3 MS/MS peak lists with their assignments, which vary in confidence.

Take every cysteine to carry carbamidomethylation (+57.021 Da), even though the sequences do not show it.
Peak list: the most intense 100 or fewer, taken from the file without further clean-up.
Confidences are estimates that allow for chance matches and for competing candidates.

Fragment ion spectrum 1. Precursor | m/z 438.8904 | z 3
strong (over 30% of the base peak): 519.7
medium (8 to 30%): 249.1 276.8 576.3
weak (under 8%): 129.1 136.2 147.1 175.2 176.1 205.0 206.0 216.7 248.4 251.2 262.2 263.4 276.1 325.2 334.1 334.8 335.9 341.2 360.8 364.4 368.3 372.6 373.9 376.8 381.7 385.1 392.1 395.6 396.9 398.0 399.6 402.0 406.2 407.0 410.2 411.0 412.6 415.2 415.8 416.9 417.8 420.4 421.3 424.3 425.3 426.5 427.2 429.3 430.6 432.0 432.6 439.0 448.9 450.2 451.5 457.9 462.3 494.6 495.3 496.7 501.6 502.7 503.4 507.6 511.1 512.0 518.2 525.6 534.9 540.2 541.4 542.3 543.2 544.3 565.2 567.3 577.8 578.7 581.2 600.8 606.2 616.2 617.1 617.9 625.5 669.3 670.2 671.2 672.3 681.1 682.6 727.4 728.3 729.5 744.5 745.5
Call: (ac)-M(ox)SRYRSVTTR
Est. probability: 65%
Alternatives: something unlisted - 35%
Neutral mass: 1313.649 Da
Assigned peaks:
ion	m/z
Imm-Y	136.2
a2+	249.1
b2+	276.8
y8++	519.7

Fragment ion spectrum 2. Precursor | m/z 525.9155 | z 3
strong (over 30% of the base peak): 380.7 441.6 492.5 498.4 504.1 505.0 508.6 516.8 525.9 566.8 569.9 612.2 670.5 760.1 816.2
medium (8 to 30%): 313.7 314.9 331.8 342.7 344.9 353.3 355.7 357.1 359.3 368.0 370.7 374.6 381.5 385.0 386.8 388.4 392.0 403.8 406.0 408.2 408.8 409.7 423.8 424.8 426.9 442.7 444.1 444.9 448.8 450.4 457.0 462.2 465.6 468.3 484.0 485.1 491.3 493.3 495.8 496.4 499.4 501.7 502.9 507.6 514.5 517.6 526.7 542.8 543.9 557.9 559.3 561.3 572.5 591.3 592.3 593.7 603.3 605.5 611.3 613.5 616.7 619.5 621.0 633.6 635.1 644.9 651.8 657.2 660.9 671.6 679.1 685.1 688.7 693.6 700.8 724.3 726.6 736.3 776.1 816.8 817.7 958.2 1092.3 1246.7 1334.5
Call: none found
Neutral mass: 1574.725 Da

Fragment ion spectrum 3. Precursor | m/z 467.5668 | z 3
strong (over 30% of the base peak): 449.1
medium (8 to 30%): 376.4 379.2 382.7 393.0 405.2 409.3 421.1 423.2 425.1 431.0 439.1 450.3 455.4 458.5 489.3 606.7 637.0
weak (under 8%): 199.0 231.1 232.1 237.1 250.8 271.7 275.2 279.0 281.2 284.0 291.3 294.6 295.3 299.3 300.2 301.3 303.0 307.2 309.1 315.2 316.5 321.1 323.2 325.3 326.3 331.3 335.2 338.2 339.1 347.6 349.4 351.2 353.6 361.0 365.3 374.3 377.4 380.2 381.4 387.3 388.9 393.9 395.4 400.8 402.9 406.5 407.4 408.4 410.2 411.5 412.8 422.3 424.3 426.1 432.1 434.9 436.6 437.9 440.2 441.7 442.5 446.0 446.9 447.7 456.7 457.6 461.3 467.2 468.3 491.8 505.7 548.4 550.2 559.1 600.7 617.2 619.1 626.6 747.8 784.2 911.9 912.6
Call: unidentified
Neutral mass: 1399.679 Da

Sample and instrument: The protease used was trypsin. Instrument: LTQ Orbitrap; fragmentation: CID. MS2 resolution: low (0.5 m/z tolerance).